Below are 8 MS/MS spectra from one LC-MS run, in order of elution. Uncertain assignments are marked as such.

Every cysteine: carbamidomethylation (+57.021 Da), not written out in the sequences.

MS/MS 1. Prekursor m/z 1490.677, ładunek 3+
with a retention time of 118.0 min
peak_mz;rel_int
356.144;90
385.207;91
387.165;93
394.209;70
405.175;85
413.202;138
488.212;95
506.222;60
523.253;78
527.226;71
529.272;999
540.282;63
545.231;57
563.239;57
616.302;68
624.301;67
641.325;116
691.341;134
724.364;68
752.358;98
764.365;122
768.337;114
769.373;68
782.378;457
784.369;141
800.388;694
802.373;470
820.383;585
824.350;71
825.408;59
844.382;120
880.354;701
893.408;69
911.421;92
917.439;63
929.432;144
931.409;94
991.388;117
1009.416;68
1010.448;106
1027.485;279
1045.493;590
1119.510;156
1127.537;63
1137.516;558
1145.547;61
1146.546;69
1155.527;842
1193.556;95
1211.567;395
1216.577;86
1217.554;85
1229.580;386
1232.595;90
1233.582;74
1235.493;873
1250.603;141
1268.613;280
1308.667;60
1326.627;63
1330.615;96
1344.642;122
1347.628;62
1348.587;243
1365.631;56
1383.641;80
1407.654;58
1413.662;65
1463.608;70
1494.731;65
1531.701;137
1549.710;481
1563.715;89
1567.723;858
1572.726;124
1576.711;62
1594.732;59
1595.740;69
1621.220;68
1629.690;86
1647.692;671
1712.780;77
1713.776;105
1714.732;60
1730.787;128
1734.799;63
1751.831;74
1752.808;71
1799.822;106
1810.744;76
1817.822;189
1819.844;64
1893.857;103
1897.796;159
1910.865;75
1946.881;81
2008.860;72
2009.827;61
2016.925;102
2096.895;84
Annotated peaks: int(PEE) (356.144); b3-H2O (387.165); int(PPAQ) (394.209); b3 (405.175); int(PSDL) (413.202); b4-H2O (488.212); b4 (506.222); b9++ (523.253); y4 (529.272); b5-H2O (545.231); b5 (563.239); y5 (616.302); int(PPAQET) (624.301); b6 (691.341); y7-H3PO4 (782.378); b7-H2O (802.373); b7 (820.383); y14++ (824.350); y7 (880.354); y8-H3PO4 (911.421); b8 (917.439); y8-H2O (991.388); y8 (1009.416); b9-H2O (1027.485); b9 (1045.493); y10-H3PO4 (1137.516); b11-H2O (1211.567); b11 (1229.580); y10 (1235.493); y11-H3PO4 (1250.603); b12 (1326.627); b25++ (1330.615); y11 (1348.587); y12-H3PO4 (1365.631); y12 (1463.608); b14 (1494.731); y14-H3PO4 (1549.710); y29++ (1621.220); y14-H2O (1629.690); y14 (1647.692); y15-H3PO4 (1712.780); y15-H3PO4 isotope (1713.776); b16-NH3 (1734.799); b16 (1751.831); y16-H3PO4 (1799.822); y15 (1810.744); y16 (1897.796); y18 (2096.895)
Interpretation: EFQTGKEPQPSPPAQETGYSTLAQSYPSDLPEEPS[+79.9663]SPQER
Estimated probability: 0.55
Close rivals: EFQTGKEPQPSPPAQETGYSTLAQSYPSDLPEEPSS[+79.9663]PQER [0.30]; another sequence or form [0.15]
The peaks do not settle the modification site.
Observed mass: 4469.009 Da

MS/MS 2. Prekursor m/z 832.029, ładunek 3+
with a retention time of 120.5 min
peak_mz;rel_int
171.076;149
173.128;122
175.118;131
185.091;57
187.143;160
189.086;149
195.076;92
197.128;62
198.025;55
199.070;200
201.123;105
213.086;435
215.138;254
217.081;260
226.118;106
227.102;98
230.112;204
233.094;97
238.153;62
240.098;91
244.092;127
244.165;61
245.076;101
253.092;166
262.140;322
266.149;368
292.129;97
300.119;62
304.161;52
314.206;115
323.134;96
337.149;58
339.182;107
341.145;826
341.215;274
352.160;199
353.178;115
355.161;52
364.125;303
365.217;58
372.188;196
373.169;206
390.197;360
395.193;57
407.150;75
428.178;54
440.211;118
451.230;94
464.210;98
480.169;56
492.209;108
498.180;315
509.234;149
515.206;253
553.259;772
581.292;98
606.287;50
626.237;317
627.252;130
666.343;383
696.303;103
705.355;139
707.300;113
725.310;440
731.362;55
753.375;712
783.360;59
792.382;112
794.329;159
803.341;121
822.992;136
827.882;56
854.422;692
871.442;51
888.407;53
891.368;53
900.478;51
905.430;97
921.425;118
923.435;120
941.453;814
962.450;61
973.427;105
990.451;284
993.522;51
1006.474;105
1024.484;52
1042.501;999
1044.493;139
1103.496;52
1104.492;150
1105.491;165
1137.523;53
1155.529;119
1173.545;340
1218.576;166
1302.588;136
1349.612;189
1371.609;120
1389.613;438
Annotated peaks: int(TS-H2O) (171.076); int(SL-CO) (173.128); int(SP) (185.091); int(TS) (189.086); int(PV) (197.128); b2-NH3 (199.070); int(SL) (201.123); int(PD) (213.086); int(SE) (217.081); int(MT) (233.094); int(DQ) (244.092); y2 (262.140); int(YQ) (292.129); int(SPD) (300.119); int(PDQ) (341.145); int(VS[+79.9663]P) (364.125); y3-H2O (372.188); y3-NH3 (373.169); y3 (390.197); int(SPDQ) (428.178); int(PDQV) (440.211); b5-NH3 (498.180); b5 (515.206); y4 (553.259); b6-NH3 (626.237); y5 (666.343); b7-NH3 (725.310); y6 (753.375); y15-H3PO4++ (827.882); y7 (854.422); y8-H2O (923.435); y8 (941.453); y9-H2O (1024.484); y9 (1042.501); y10-H2O (1155.529); y10 (1173.545); y11 (1302.588); y12-H2O (1371.609); y12 (1389.613)
Interpretation: QSSPDQVS[+79.9663]PVSEMTSTSLYQDK
Estimated probability: 0.99
Close rivals: -
Observed mass: 2493.065 Da
Order taken from the database: Q1-D5, Q6-V10, D21-K22

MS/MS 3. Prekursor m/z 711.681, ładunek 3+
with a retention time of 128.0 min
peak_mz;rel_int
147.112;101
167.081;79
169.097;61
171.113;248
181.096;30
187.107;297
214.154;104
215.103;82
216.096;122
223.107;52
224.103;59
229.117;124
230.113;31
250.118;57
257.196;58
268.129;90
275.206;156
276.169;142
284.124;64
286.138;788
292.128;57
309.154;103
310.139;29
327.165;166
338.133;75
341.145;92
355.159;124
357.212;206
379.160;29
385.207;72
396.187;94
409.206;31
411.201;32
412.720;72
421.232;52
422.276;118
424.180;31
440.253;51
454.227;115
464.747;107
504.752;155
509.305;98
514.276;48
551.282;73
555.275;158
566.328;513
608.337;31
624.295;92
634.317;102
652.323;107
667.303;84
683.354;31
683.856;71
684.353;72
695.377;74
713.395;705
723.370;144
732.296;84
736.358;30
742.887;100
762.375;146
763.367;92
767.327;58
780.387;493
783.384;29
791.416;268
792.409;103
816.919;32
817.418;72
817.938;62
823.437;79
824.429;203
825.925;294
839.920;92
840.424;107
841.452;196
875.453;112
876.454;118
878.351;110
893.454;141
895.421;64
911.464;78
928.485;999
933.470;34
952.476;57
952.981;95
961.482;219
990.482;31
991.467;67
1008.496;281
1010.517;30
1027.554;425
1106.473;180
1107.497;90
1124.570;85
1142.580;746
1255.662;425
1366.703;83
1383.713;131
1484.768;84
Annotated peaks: none
Interpretation: none found
Observed mass: 2132.021 Da

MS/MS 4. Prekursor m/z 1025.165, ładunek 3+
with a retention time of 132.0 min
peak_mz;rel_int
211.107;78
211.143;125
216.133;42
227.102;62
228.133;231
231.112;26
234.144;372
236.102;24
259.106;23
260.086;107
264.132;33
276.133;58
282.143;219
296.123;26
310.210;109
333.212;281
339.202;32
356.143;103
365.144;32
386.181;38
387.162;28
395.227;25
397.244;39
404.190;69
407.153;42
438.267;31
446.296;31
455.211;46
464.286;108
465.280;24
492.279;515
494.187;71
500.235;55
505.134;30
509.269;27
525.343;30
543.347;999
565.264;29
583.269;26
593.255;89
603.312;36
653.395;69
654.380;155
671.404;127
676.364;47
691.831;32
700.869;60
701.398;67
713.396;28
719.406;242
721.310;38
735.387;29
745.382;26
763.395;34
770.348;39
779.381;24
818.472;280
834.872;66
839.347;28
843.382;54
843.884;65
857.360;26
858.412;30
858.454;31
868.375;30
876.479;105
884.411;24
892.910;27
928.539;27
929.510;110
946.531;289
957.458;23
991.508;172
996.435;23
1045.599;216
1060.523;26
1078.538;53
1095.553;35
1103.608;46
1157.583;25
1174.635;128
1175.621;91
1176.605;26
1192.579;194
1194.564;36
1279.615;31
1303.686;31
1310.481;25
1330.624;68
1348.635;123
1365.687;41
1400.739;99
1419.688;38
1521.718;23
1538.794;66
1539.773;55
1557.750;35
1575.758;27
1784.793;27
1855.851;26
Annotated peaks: b2-NH3 (211.107); int(PL) (211.143); y2-H2O (216.133); int(PE) (227.102); b2 (228.133); y2 (234.144); int(PPS-H2O) (264.132); int(QF) (276.133); int(PPS) (282.143); int(PIV) (310.210); y3 (333.212); int(QPI) (339.202); int(PEE) (356.143); int(PSPL) (395.227); int(PIVS) (397.244); int(QFQ) (404.190); int(QPIV) (438.267); y4 (446.296); int(PEEV) (455.211); int(PPSPL) (492.279); int(PSSID) (500.235); b5 (509.269); y5 (543.347); int(PEEVQ) (583.269); y6-H2O (653.395); y6-NH3 (654.380); y6 (671.404); y12++ (700.869); b7-H2O (701.398); b7 (719.406); y13-H3PO4++ (735.387); y7 (818.472); y8-NH3 (929.510); y8 (946.531); y9 (1045.599); b11 (1103.608); y10 (1174.635); y11 (1303.686); y12 (1400.739); b16-H3PO4 (1575.758); y16 (1855.851)
Interpretation: VQPPSPLPSSIDSNSS[+79.9663]PEEVQFQPIVSK
Estimated probability: 0.85
Close rivals: VQPPSPLPSSIDSNS[+79.9663]SPEEVQFQPIVSK [0.10]
The peaks do not settle the modification site.
Observed mass: 3072.473 Da
Order taken from the database: V1-Q2, P3-S5, P6-L7, P8-I11, S13-S16, S27-K28

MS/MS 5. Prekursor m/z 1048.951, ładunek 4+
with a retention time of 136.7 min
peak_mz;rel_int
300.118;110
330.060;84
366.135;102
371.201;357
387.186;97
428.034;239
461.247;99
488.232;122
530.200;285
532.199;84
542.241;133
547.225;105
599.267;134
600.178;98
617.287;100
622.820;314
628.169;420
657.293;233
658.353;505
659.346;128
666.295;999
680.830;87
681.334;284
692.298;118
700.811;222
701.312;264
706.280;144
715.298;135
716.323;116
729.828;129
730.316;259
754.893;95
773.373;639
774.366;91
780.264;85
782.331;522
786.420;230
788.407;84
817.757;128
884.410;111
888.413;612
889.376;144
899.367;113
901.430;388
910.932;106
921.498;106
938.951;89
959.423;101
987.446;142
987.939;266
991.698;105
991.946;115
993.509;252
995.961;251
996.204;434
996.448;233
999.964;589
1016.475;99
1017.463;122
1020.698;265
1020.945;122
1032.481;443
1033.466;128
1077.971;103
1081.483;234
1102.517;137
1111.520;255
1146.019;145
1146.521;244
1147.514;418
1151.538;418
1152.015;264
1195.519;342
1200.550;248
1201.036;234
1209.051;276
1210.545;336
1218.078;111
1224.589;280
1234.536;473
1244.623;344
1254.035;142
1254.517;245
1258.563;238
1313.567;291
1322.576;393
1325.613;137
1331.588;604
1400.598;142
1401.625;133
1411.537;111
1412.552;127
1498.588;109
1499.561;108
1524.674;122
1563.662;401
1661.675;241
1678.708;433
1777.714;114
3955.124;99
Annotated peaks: int(PSD) (300.118); y3 (371.201); y7++ (387.186); int(PTEVD) (542.241); b5-H3PO4 (547.225); b5-NH3 (628.169); y12-H2O++ (657.293); y6 (658.353); y12++ (666.295); y13-H3PO4++ (700.811); y13-H3PO4++ isotope (701.312); b14-H2O++ (729.828); b14-NH3++ (730.316); y7 (773.373); y14-H3PO4++ (782.331); y8-NH3 (884.410); y16-H3PO4++ (889.376); y8 (901.430); b19-NH3++ (987.446); b19-NH3++ isotope (987.939); b19++ (995.961); y9 (1032.481); y20-H3PO4++ (1081.483); y10 (1147.514); b23-NH3++ (1200.550); b23++ (1209.051); y11 (1234.536); y12-H2O (1313.567); b13-NH3 (1322.576); y12 (1331.588); y13-H3PO4 (1400.598); y13 (1498.588); y27-H2O++ (1524.674); y14-H3PO4 (1563.662); y14 (1661.675); y15-H3PO4 (1678.708)
Interpretation: QS[+79.9663]PDHPTVGAGVLHITENGPTEVDYS[+79.9663]PSDMQDSSLSHK
Estimated probability: 0.85
Close rivals: another sequence or form [0.15]
Observed mass: 4191.775 Da
Order taken from the database: Q1-G19, P20-V23, S33-L35, S36-K38

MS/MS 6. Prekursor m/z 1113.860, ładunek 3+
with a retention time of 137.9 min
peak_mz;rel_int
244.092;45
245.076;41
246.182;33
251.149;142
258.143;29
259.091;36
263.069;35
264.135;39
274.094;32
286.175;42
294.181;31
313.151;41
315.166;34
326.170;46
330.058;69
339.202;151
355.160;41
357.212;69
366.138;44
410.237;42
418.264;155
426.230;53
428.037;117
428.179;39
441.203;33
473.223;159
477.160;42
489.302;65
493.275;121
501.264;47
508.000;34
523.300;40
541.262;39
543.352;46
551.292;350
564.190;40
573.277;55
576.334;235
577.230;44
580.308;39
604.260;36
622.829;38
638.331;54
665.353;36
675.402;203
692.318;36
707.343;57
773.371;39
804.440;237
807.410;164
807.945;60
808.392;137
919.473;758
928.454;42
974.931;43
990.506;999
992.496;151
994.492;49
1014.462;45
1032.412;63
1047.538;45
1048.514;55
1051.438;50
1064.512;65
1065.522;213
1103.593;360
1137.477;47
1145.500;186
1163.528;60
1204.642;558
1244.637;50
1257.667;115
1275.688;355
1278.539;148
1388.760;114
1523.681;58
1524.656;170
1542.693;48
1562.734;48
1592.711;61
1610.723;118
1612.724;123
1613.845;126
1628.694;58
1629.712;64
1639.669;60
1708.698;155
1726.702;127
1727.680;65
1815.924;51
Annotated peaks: int(DE) (245.076); b2 (251.149); int(GSI) (258.143); int(DM[+15.9949]) (263.069); int(LAT) (286.175); int(SPQ) (313.151); int(LSN) (315.166); int(PQL) (339.202); int(ATLA) (357.212); int(PQLA) (410.237); y4 (418.264); int(SPQL) (426.230); int(DSPQ) (428.179); y5 (489.302); a5 (523.300); b5 (551.292); y6 (576.334); b6 (638.331); y7 (675.402); b7-H3PO4 (707.343); y8 (804.440); b8-H3PO4 (808.392); y9 (919.473); y10 (990.506); b10-H2O (1032.412); b11-H3PO4 (1065.522); y11 (1103.593); b11-H2O (1145.500); y12 (1204.642); y13-H2O (1257.667); y13 (1275.688); b12 (1278.539); y14 (1388.760); b14 (1524.656); b15 (1639.669); b16-H2O (1708.698); b16 (1726.702); y18 (1815.924)
Interpretation: HLSNVSS[+79.9663]TGSIDM[+15.9949]VDSPQLATLADEVSASLAK
Estimated probability: 0.50
Close rivals: HLSNVSST[+79.9663]GSIDM[+15.9949]VDSPQLATLADEVSASLAK [0.25]; HLSNVSSTGS[+79.9663]IDM[+15.9949]VDSPQLATLADEVSASLAK [0.15]; HLSNVS[+79.9663]STGSIDM[+15.9949]VDSPQLATLADEVSASLAK [0.05]
The peaks do not settle the modification site.
Observed mass: 3338.558 Da

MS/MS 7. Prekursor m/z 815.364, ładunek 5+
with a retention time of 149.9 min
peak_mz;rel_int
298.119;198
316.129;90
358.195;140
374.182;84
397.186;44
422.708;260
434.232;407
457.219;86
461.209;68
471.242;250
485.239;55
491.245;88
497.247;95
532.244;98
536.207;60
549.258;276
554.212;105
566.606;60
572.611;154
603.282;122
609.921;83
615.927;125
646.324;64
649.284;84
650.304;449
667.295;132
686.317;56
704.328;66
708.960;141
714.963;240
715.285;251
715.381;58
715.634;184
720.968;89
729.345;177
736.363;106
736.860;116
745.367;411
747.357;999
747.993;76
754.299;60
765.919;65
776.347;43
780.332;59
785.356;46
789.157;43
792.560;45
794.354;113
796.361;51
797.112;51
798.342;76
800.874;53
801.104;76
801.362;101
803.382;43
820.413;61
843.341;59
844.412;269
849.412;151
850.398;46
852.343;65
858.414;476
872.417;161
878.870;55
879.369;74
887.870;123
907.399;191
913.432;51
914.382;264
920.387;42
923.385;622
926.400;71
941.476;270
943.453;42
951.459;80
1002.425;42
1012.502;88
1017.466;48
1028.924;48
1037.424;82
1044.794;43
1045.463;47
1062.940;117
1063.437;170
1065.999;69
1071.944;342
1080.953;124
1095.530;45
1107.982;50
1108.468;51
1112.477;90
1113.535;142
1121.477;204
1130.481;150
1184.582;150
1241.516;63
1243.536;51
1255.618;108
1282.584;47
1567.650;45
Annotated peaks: int(PMS-H2O) (298.119); int(PMS) (316.129); y7++ (374.182); y8++ (422.708); y4 (434.232); y9-H3PO4++ (457.219); int(PEPH) (461.209); int(PEPHA) (532.244); b5-H2O (536.207); y5 (549.258); b5 (554.212); int(PEPHAA) (603.282); b17+++ (615.927); b6-H2O (649.284); y6 (650.304); b6 (667.295); b13++ (715.285); b20+++ (720.968); y7-H2O (729.345); y15-H3PO4++ (745.367); y7 (747.357); b7-H2O (780.332); y15-H2O++ (785.356); y15++ (794.354); b7 (798.342); b15-H2O++ (843.341); y8 (844.412); b15++ (852.343); y17-H3PO4++ (858.414); b16-H2O++ (878.870); b16-NH3++ (879.369); b16++ (887.870); y17++ (907.399); y9-H3PO4 (913.432); b17-H2O++ (914.382); b17++ (923.385); b8 (926.400); y19-H3PO4++ (951.459); y10-H3PO4 (1012.502); b19-NH3++ (1028.924); b19++ (1037.424); b20-H2O++ (1071.944); b20++ (1080.953); b10-H2O (1108.468); y11-H3PO4 (1113.535); b21-H2O++ (1121.477); b21++ (1130.481); y12-H3PO4 (1184.582); b11 (1241.516); b23++ (1243.536); y13-H3PO4 (1255.618); y12 (1282.584)
Interpretation: EETGHLMQAEDTSHHAAPMSVPEPHAATVS[+79.9663]PPTDGTTR
Estimated probability: 0.98
Close rivals: -
Observed mass: 4071.784 Da
Order taken from the database: E1-H5, A9-D11, T12-S13, P18-M19, P22-E23, P24-A26, A27-S30, G35-R38

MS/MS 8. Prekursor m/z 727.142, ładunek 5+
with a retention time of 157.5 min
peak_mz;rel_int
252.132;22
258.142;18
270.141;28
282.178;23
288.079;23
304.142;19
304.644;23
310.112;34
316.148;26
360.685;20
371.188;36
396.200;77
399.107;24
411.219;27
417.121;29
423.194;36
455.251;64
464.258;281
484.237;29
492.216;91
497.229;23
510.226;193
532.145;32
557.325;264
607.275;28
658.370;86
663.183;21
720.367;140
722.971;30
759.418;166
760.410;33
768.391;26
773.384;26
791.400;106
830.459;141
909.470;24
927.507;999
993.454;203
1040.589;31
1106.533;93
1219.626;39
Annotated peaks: int(PAT-H2O) (252.132); y2-H2O (258.142); int(PAT) (270.141); int(PLA) (282.178); int(GDD) (288.079); b6++ (304.142); b3 (310.112); int(DLS) (316.148); b7++ (360.685); int(PATT) (371.188); b8++ (396.200); int(PALE) (411.219); int(DEGD) (417.121); b4 (423.194); y9-H2O++ (455.251); y9++ (464.258); int(PLASD) (484.237); b5-H2O (492.216); b10++ (497.229); b5 (510.226); y5 (557.325); b6 (607.275); y6 (658.370); b7 (720.367); y7 (759.418); b15++ (768.391); b8-H2O (773.384); b8 (791.400); y8 (830.459); y9 (927.507); b10 (993.454); y10 (1040.589); b11 (1106.533); b12 (1219.626)
Interpretation: GHDLSPLASDILTNTSGSMDEGDDYLPATTPALEK
Estimated probability: 0.90
Close rivals: -
Observed mass: 3630.674 Da
Order taken from the database: G1-D3, S9-D10, T13-T15, S16-Y25, P31-K35

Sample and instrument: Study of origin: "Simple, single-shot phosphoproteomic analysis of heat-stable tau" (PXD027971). Species listed for the study: Macaca mulatta and Rattus norvegicus. Experimental condition: material: dorsolateral prefrontal cortex; time: 15.5 years of age; age group: young; extract: heat-stable fraction, TiO2 phosphopeptide enrichment. Protein digestion was performed with trypsin. Spectrometer: Q Exactive.